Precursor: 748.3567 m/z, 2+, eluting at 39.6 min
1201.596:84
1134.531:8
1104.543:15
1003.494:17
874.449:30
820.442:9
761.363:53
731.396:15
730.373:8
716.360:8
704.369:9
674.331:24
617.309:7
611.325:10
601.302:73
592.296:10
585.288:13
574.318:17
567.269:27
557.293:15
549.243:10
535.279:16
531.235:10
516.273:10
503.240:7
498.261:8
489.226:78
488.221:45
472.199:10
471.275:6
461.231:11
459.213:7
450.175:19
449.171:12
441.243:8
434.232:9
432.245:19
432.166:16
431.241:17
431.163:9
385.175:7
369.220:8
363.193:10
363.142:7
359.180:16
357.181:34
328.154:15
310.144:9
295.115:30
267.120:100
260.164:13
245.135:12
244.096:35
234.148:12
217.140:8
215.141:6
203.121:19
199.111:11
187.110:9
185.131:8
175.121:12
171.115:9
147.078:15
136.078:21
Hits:
- M[Oxidation]FPTELSGGEQQR 99%
PTMs: oxidation on M1
Formula: C62H98N18O23S
Calculated monoisotopic mass: 1494.6773 Da
Matched intensity: 45%
Backbone bonds with an ion: 9 of 12
Observed mass: 1494.699 Da
Annotated peaks:
1201.596:84 = y11
1134.531:8 = unassigned
1104.543:15 = y10
1003.494:17 = y9
874.449:30 = y8
820.442:9 = unassigned
761.363:53 = y7
731.396:15 = unassigned
730.373:8 = unassigned
716.360:8 = precursor-CH4SO++
704.369:9 = unassigned
674.331:24 = y6
617.309:7 = y5
611.325:10 = unassigned
601.302:73 = y11++
592.296:10 = y11-H2O++
585.288:13 = unassigned
574.318:17 = unassigned
567.269:27 = unassigned
557.293:15 = unassigned
549.243:10 = unassigned
535.279:16 = unassigned
531.235:10 = unassigned
516.273:10 = unassigned
503.240:7 = unassigned
498.261:8 = unassigned
489.226:78 = unassigned
488.221:45 = unassigned
472.199:10 = unassigned
471.275:6 = unassigned
461.231:11 = unassigned
459.213:7 = unassigned
450.175:19 = unassigned
449.171:12 = unassigned
441.243:8 = PTEL internal
434.232:9 = unassigned
432.245:19 = unassigned
432.166:16 = unassigned
431.241:17 = y3
431.163:9 = unassigned
385.175:7 = unassigned
369.220:8 = unassigned
363.193:10 = unassigned
363.142:7 = unassigned
359.180:16 = unassigned
357.181:34 = unassigned
328.154:15 = PTE internal
310.144:9 = PTE-H2O internal
295.115:30 = b2
267.120:100 = a2
260.164:13 = unassigned
245.135:12 = unassigned
244.096:35 = GGE internal
234.148:12 = unassigned
217.140:8 = unassigned
215.141:6 = unassigned
203.121:19 = unassigned
199.111:11 = unassigned
187.110:9 = unassigned
185.131:8 = unassigned
175.121:12 = y1
171.115:9 = unassigned
147.078:15 = unassigned
136.078:21 = unassigned

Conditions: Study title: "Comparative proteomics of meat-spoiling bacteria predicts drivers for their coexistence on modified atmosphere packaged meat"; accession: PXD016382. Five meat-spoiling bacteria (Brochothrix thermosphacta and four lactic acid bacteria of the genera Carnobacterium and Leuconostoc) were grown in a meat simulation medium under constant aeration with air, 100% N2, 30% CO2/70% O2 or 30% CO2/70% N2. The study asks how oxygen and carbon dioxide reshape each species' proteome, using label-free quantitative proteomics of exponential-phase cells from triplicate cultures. Conditions of this sample: material: bacterial cells; medium: meat simulation medium; time: exponential growth phase. Digested with trypsin. Instrument: Q Exactive HF-X (fragmentation by HCD).